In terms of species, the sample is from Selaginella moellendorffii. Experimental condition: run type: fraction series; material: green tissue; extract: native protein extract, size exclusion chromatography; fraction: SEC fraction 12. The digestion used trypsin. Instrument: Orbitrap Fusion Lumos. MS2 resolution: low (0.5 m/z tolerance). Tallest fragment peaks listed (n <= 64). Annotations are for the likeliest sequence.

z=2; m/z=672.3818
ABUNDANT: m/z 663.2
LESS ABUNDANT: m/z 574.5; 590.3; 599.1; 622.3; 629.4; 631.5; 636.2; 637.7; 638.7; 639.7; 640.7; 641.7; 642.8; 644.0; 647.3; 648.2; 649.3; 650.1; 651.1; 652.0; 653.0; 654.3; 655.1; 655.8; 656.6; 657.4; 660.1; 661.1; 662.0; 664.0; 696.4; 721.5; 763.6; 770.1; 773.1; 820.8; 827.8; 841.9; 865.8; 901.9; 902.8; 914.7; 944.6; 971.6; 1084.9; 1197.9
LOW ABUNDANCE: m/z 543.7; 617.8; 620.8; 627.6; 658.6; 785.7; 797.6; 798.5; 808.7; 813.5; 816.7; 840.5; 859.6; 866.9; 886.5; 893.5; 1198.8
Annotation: b6-H2O or y6-H2O 654.3, prec-H2O^2+ 663.2, b8 914.7, b9 971.6
Candidates:
* SLRGEEIEGILK: 55%
* something unlisted: 45%
Precursor neutral mass: 1342.749 Da